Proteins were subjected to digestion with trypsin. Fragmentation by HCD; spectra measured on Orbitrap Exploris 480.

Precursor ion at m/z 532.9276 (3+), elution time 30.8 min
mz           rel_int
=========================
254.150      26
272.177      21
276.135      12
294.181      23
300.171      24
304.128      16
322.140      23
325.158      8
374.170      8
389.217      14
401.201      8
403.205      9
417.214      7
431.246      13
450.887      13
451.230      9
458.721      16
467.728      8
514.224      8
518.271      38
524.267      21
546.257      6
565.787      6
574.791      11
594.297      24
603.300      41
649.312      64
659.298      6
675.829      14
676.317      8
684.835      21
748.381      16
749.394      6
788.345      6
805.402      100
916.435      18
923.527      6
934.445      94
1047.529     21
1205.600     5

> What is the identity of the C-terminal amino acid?
Lysine [K].

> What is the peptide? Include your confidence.
EVYGTIEGVMSHFK (prob. 0.99)

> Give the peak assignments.
294.181 y2 | 304.128 internal-YGT-H2O | 322.140 internal-YGT | 325.158 y5++ | 374.170 b3-H2O | 401.201 internal-GTIE | 403.205 y7++ | 458.721 y8-H2O++ | 467.728 y8++ | 518.271 y4 | 524.267 y9++ | 565.787 y10-H2O++ | 574.791 y10++ | 594.297 y11-H2O++ | 603.300 y11++ | 649.312 y5 | 675.829 y12-H2O++ | 676.317 y12-NH3++ | 684.835 y12++ | 748.381 y6 | 805.402 y7 | 916.435 y8-H2O | 934.445 y8 | 1047.529 y9 | 1205.600 y11